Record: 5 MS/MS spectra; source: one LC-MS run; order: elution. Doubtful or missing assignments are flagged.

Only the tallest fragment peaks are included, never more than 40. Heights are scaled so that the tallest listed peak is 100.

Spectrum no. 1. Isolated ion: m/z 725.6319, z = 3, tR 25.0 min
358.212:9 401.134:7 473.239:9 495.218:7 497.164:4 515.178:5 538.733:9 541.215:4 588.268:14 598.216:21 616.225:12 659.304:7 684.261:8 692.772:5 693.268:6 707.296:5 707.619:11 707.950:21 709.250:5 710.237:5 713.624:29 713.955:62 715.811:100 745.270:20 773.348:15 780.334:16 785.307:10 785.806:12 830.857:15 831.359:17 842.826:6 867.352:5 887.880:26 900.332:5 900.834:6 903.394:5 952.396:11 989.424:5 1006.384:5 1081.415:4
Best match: [Formyl]-NEENTEPGAESSENADDPNK [0.80]; alternatively something else [0.20]
Marked peaks: y3 (358.212); y4 (473.239); y5 (588.268); y6 (659.304); y7 (773.348); y9 (989.424); y9++ (495.218); y10++ (538.733); y14++ (715.811); y15++ (780.334); y16++ (830.857); y17++ (887.880); y18++ (952.396); b3 (401.134); b4 (515.178); b5 (616.225); b6 (745.270); y14-NH3++ (707.296); b4-H2O (497.164); b5-H2O (598.216); b10-H2O (1081.415); y16++ iso1 (831.359)

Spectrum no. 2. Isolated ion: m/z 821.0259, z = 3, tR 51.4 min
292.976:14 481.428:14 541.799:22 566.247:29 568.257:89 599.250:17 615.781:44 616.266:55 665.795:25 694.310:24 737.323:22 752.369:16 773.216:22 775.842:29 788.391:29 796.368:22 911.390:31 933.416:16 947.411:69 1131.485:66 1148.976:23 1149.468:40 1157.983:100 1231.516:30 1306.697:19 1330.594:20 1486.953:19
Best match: REDEEESLNEVGYDDIGGC[Trioxidation]RK [0.30]; alternatively something else [0.70]
Marked peaks: y5 (568.257); y7 (796.368); y8 (911.390); y10 (1131.485); y10++ (566.247); y11++ (615.781); y13++ (737.323); b10 (1231.516); b10++ (616.266); b11 (1330.594); b11++ (665.795); b12++ (694.310); b13++ (775.842); b16++ (947.411); b20++ (1157.983); b20-H2O++ (1148.976); b20-NH3++ (1149.468)

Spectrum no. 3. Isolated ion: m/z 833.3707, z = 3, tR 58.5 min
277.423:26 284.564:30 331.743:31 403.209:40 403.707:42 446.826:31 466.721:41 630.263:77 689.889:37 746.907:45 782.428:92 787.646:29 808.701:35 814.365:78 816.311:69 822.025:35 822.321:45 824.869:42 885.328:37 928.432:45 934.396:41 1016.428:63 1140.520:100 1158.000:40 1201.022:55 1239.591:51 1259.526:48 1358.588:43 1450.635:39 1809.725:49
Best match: [Formyl]-REDEEESLNEVGYDDIGGC[Carbamidomethyl]RK [0.30]; alternatively something else [0.70]
Marked peaks: y7++ (403.209); y10 (1140.520); y11 (1239.591); b6 (816.311); b8 (1016.428); b10 (1259.526); b10++ (630.263); b11 (1358.588); b7-H2O (885.328)

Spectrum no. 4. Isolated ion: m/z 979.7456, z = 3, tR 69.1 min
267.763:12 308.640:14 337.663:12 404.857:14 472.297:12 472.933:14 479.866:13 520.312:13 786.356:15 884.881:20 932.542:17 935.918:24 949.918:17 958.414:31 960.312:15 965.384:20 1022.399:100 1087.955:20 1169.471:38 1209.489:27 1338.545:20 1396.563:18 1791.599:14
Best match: no confident match

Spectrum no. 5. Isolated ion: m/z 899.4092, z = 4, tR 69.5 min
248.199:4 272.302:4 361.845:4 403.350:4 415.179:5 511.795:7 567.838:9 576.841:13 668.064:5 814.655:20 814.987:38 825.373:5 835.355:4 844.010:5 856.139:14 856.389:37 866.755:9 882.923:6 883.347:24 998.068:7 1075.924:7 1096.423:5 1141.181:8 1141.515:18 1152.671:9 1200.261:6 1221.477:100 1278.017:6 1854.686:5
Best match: ATPSKPSGLSLLPDYEDEEEEEEEEEGDGERK picked at isotope +1 [0.60]; alternatively something else [0.40]
Marked peaks: y20++ (1221.477); y20+++ (814.655); y21++ (1278.017); y30+++ (1141.181); y30++++ (856.139); b12 (1152.671); b12++ (576.841); b12-H2O++ (567.838); y20+++ iso1 (814.987); y30++++ iso1 (856.389); y30+++ iso1 (1141.515)

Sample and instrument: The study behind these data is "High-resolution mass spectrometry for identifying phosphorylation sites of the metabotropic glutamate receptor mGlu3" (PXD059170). Species sampled: Homo sapiens. The study determined cryo-EM structures of the metabotropic glutamate receptor mGlu3 bound to beta-arrestin 1 and used mass spectrometry to confirm the receptor phosphorylation sites introduced by GRK2. A single purified mGlu3-beta-arrestin1-scFv30 complex from co-transfected HEK293F cells was digested, phosphopeptide-enriched and analysed. Purified complex denatured in urea, reduced, alkylated, Trypsin/Lys-C digested (EasyPep kit), Fe-NTA phosphopeptide enrichment; nanoLC C18 reverse phase on Orbitrap Fusion, CID fragmentation, data-dependent acquisition. Enzyme used for proteolysis: trypsin. Instrument = Orbitrap Fusion; fragmentation = CID.